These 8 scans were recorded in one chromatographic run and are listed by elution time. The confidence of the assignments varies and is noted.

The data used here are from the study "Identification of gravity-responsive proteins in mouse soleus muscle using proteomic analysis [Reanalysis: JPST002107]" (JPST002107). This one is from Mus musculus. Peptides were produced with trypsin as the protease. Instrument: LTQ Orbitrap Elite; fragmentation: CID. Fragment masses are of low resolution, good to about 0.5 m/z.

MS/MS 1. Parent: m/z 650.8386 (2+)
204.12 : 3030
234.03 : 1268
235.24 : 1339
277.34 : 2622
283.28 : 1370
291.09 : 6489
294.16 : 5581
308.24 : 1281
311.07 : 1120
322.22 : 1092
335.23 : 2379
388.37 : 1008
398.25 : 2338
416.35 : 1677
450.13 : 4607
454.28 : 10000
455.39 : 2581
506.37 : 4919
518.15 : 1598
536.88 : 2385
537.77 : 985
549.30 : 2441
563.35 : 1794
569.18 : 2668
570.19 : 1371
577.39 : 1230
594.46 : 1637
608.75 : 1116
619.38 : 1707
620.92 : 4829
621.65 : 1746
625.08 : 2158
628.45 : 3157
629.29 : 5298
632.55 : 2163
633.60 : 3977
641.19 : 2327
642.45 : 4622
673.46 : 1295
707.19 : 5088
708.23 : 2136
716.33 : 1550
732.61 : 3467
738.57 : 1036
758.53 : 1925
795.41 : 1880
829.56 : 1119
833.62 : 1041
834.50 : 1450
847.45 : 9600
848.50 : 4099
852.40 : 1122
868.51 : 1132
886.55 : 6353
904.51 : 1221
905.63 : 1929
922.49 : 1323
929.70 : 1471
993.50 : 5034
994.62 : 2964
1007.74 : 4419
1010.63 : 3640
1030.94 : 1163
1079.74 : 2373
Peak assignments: none made
Call: no confident match

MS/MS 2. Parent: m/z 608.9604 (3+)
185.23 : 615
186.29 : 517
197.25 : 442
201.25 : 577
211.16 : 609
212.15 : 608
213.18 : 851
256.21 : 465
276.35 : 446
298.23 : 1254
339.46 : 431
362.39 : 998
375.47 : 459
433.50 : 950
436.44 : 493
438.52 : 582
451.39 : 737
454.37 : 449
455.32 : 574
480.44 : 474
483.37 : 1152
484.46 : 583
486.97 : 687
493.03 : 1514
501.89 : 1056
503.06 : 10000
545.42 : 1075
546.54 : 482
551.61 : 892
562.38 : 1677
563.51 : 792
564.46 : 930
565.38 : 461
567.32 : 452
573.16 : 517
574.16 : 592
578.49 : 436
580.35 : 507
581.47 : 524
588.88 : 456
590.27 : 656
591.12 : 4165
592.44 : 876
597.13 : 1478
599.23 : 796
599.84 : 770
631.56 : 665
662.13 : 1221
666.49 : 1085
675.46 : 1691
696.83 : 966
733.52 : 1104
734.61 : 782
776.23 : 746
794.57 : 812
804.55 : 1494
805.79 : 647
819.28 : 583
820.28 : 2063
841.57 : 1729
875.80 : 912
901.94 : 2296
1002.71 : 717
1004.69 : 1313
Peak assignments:
- 362.39: y3
- 433.50: y4
- 562.38: y5
- 675.46: y6
- 804.55: y7
- 438.52: y8^2+
- 592.44: b4
- 696.83: b11^2+
- 776.23: b13^2+
- 545.42: y5-17
- 564.46: a4
- 546.54: y5-17 isotope
- 563.51: y5 isotope
Call: (carb)-QKYEETQAELEASQK
ID confidence: weak, 45%
Lower-ranked matches: QK(carb)YEETQAELEASQK [weak, 40%]

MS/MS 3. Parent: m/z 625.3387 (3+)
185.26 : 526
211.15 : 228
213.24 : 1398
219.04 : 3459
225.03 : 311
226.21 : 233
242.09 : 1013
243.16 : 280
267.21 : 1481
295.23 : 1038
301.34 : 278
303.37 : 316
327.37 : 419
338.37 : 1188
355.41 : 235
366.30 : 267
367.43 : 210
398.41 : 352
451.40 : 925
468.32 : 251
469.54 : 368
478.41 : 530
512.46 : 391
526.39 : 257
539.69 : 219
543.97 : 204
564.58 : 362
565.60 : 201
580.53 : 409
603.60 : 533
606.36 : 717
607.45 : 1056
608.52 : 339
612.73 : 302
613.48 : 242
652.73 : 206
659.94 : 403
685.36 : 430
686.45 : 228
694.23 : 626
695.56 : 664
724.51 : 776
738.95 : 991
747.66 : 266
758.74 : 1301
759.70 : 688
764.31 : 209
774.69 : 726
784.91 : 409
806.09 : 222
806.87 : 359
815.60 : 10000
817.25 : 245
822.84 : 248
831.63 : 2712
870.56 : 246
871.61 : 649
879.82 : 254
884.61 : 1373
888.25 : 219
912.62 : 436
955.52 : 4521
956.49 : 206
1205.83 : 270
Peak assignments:
- 603.60: y10^2+
- 659.94: y11^2+
- 695.56: y12^2+
- 738.95: y13^2+
- 774.69: y14^2+
- 831.63: y15^2+
- 888.25: y16^2+
- 213.24: b2
- 185.26: a2
Call: VLNASAIPEGQFIDSK(cam)K
ID confidence: weak, 40%
Lower-ranked matches: VLNASAIPE(cam)GQFIDSKK [very weak, 15%]; VLNASAIPEGQFID(cam)SKK [very weak, 15%]

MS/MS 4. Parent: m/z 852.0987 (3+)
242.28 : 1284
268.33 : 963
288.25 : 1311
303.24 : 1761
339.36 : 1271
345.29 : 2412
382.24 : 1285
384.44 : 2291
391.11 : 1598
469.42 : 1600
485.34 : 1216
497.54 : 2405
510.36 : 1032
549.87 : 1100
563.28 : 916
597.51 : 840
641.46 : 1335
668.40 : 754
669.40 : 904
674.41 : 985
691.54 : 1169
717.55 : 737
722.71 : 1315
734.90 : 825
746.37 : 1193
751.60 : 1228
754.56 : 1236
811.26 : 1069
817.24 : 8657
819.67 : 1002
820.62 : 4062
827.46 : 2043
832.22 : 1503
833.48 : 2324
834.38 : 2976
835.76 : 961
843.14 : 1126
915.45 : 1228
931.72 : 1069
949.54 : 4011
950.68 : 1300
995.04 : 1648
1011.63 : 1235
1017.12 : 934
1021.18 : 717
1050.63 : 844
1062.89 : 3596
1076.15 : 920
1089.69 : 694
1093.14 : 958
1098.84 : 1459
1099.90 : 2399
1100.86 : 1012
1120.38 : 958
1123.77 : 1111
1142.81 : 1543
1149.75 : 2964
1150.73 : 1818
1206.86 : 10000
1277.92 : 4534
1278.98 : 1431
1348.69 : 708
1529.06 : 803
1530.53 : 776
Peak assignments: none made
Call: unknown

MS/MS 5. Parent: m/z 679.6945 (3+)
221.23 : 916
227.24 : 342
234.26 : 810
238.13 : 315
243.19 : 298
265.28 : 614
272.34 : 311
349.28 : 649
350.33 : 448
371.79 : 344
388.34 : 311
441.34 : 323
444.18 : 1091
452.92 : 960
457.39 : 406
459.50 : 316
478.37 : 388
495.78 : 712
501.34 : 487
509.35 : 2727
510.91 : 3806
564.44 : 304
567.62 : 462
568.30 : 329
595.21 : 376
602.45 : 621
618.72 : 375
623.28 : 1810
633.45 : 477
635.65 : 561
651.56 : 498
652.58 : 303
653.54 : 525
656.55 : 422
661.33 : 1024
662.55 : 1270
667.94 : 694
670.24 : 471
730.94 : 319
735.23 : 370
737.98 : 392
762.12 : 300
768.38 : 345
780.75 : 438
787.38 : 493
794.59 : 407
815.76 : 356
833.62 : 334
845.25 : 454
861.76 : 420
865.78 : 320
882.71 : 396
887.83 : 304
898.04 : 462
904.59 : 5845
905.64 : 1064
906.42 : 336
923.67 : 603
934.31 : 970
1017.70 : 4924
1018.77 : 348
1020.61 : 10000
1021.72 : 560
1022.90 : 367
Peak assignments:
- 234.26: y2
- 794.59: y7
- 923.67: y8
- 1020.61: y9
- 510.91: y9^2+
- 221.23: b1
- 833.62: b7
- 904.59: b8
- 452.92: b8^2+
- 1017.70: b9
- 509.35: b9^2+
- 905.64: b8 isotope
- 1018.77: b9 isotope
- 1021.72: y9 isotope
Call: (cam)-YKVLNASAIPEGQFIDSK
ID confidence: very weak, 30%
Lower-ranked matches: YK(cam)VLNASAIPEGQFIDSK [very weak, 5%]

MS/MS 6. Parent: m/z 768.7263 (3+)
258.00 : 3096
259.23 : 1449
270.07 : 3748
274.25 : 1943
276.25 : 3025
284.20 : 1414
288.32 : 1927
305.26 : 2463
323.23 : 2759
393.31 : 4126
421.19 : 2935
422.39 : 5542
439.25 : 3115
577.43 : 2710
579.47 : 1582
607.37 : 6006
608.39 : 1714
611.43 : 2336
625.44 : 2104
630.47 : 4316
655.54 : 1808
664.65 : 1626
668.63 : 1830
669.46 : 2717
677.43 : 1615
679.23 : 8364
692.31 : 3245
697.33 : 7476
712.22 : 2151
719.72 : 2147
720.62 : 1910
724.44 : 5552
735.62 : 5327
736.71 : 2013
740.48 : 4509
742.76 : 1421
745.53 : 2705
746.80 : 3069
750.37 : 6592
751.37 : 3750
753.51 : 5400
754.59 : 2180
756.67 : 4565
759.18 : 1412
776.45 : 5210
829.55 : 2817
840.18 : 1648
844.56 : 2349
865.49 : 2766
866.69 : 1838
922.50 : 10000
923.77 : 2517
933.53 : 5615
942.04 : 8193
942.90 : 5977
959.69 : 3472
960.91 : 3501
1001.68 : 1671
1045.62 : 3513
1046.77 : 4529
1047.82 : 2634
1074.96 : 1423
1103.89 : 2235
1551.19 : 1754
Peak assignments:
- 276.25: y2
- 630.47: y5
- 745.53: y6
- 844.56: y7
- 959.69: y8
- 679.23: y11^2+
- 776.45: y13^2+
- 933.53: y15^2+
- 668.63: y16^3+
- 692.31: y17^3+
- 439.25: b4
- 625.44: b5
- 753.51: b6
- 677.43: b17^3+
- 284.20: b3-18
- 664.65: b11-18^2+
- 942.04: b16-18^2+
- 274.25: a3
- 421.19: b4-18 or y10^3+
- 754.59: b6 isotope
Call: ETAHWKPPPWN(deam)DVDILKEK
ID confidence: strong, 95%

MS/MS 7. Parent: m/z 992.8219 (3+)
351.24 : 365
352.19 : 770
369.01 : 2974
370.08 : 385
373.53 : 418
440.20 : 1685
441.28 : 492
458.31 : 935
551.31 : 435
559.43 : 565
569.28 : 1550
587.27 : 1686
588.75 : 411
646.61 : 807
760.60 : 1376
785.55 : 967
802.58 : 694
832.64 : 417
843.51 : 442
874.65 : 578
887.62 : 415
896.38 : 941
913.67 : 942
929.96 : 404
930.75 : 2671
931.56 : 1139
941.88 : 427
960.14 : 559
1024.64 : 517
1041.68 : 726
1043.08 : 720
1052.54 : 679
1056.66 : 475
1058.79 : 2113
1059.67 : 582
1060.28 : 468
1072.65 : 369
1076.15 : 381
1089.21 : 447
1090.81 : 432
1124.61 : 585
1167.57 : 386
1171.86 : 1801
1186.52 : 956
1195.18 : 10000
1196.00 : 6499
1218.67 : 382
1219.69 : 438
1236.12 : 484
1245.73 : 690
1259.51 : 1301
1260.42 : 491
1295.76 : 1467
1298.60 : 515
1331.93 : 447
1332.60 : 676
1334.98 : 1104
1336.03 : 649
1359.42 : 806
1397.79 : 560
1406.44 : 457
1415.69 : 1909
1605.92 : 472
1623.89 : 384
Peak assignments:
- 373.53: y3
- 646.61: y6
- 760.60: y7
- 930.75: y9
- 1058.79: y10
- 1171.86: y11
- 1334.98: y12
- 896.38: y17^2+
- 1089.21: y21^2+
- 1195.18: y23^2+
- 458.31: b4
- 587.27: b5
- 913.67: y9-17
- 1041.68: y10-17
- 1186.52: y23-18^2+
- 569.28: b5-18
- 1167.57: b11-18
- 1623.89: b16-18
- 1406.44: b27-18^2+
- 931.56: y9 isotope
- 1059.67: y10 isotope
- 1336.03: y12 isotope
Call: EEQAEPDGTEVADKAAYLQGLNSADLLK isolated at M+1
ID confidence: strong, 85%

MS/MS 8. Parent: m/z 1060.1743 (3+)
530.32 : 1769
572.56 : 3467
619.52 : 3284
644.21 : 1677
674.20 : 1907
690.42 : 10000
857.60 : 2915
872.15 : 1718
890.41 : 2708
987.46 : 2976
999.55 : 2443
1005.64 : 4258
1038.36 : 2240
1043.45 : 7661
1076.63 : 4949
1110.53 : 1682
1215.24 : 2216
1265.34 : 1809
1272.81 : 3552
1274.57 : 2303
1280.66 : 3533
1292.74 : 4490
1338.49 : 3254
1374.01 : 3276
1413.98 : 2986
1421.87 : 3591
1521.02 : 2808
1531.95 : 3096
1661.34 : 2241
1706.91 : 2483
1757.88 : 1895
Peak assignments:
- 619.52: y5
- 890.41: y8
- 1005.64: y9
- 1076.63: y10
- 1292.74: y12
- 1757.88: b15
- 987.46: b17^2+
- 872.15: y16-18^2+
- 1421.87: y25-18^2+
- 1272.81: b11-17
- 690.42: y6 or b6
Call: M(ox)VALMQEKNDLQLQVQSEADSLADAEER isolated at M+1
ID confidence: weak, 55%
Lower-ranked matches: MVALM(ox)QEKNDLQLQVQ(deam)SEADSLADAEER [very weak, 20%]; M(ox)VALMQEKNDLQLQVQ(deam)SEADSLADAEER [very weak, 5%]